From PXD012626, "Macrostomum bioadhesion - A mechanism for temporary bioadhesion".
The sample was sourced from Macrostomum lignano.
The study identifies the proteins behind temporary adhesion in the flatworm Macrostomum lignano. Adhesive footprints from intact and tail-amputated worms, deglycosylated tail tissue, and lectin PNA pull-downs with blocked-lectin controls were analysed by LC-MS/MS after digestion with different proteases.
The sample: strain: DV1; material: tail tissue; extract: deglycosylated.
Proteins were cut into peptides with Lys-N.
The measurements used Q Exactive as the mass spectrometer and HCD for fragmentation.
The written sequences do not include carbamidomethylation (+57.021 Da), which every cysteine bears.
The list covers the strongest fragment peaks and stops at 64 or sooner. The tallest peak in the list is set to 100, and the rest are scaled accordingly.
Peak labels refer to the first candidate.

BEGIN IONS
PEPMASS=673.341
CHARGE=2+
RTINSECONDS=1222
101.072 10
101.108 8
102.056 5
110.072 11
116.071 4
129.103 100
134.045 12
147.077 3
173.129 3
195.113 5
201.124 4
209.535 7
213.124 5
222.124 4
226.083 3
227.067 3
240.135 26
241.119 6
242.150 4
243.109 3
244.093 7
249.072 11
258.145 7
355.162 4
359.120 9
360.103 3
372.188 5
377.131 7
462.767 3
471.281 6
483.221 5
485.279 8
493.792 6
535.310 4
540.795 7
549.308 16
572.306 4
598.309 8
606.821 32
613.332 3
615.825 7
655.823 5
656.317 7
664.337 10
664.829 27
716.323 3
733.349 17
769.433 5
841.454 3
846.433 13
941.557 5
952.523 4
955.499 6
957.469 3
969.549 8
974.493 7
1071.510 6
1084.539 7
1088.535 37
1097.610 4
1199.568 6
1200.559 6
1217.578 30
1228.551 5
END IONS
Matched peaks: y1 +D = 134.045; y2 +D = 249.072; y3 +Q = 377.131; y6 +RSL = 733.349; y7 +I = 846.433; y8 +Q = 974.493; y9 +N = 1088.535; y10 +E = 1217.578; b2 +KE = 258.145; b3 +N = 372.188; b5 +QI = 613.332; b6 +R = 769.433; b8 +SL = 969.549; b8^2 = 485.279; b9 +Q = 1097.610; b9^2 = 549.308; b10^2 +D = 606.821; y3-H2O = 359.120; y3-NH3 = 360.103; y6-NH3 = 716.323; y8-NH3 = 957.469; y9-NH3 = 1071.510; y10-H2O = 1199.568; y10-NH3 = 1200.559; b2-H2O = 240.135; b2-NH3 = 241.119; b3-NH3 = 355.162; b4-NH3 = 483.221; b8-NH3 = 952.523; b9-NH3^2 = 540.795; b10-NH3^2 = 598.309; a1 = 101.108; a8 = 941.557; parent-H2O^2 = 664.337; parent-NH3^2 = 664.829; SL-CO internal = 173.129; SL internal = 201.124; EN-H2O internal = 226.083; QI internal = 242.150; NQ internal = 243.109; EN internal = 244.093; immonium Q = 101.072; immonium E = 102.056
First choice: KENQIRSLQDD
Estimated probability: 99%
Modified residues: none; Chemical formula: C54H92N18O22; Explained intensity: 67%; Bond coverage: 9 of 10; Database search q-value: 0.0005; Cleavage: one end was not made by the enzyme; Residues whose order the peaks leave open: S7-L8